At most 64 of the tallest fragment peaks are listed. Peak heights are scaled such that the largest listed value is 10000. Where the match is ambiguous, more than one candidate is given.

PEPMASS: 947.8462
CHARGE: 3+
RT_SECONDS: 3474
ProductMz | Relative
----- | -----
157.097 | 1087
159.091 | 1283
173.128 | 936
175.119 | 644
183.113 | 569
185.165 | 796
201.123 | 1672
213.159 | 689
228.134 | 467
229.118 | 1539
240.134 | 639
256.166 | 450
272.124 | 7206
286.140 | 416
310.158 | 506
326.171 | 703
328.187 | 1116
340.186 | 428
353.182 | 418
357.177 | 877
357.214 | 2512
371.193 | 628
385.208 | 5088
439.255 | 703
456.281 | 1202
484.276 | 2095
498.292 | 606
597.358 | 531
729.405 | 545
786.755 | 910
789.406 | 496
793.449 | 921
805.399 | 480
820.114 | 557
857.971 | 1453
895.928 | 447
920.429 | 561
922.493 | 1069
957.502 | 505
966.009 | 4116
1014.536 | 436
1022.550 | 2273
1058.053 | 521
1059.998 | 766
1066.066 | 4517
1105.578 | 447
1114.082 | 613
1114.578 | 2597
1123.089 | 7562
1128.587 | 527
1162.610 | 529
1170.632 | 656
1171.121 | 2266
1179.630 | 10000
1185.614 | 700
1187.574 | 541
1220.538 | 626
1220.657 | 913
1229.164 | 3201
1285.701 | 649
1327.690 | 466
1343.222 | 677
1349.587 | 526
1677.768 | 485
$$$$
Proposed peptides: {"GVDLVLNSLSEEKLQASIRC[Carbamidomethyl]LGLNGR": "99%"}
Modifications: carbamidomethylation on C20; Chemical formula: C120H209N37O40S; Calculated mass: 2840.5178 Da; Precursor error: -0.4 ppm; Intensity explained: 82%; Backbone bonds with an ion: 14 of 25; Source protein: Fatty acid synthase (FASN1, B7Z001); Protein's organism: Drosophila melanogaster; Order taken from the database: G1-V2, L14-R19, C20-G25
Ion assignments: 175.119 = y(1), 789.406 = y(7), 729.405 = y(13)(2+), 793.449 = y(14)(2+), 857.971 = y(15)(2+), 922.493 = y(16)(2+), 966.009 = y(17)(2+), 1022.550 = y(18)(2+), 1066.066 = y(19)(2+), 1123.089 = y(20)(2+), 1179.630 = y(21)(2+), 1229.164 = y(22)(2+), 1285.701 = y(23)(2+), 1343.222 = y(24)(2+), 157.097 = b(2), 272.124 = b(3), 385.208 = b(4), 484.276 = b(5), 597.358 = b(6), 1128.587 = y(10)-NH3, 1327.690 = y(12)-NH3, 957.502 = y(17)-NH3(2+), 1114.082 = y(20)-H2O(2+), 1114.578 = y(20)-NH3(2+), 1170.632 = y(21)-H2O(2+), 1171.121 = y(21)-NH3(2+), 1220.657 = y(22)-NH3(2+), 357.214 = a(4), 456.281 = a(5), 173.128 = int. SL-CO, 183.113 = int. SL-H2O, 185.165 = int. LV-CO, 201.123 = int. SL, 213.159 = int. LV, 228.134 = int. LN, 229.118 = int. DL, 328.187 = int. VDL

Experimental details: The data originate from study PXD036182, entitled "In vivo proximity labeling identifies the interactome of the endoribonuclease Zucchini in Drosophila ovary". Origin (species): Drosophila melanogaster. Sample details: material: ovary; genotype: transgenic Zucchini-TurboID; treatment: bait: Zucchini-TurboID; extract: streptavidin-enriched biotinylated peptides. The enzyme used for digestion was trypsin. The measurements used Orbitrap Eclipse as the mass spectrometer and HCD for fragmentation.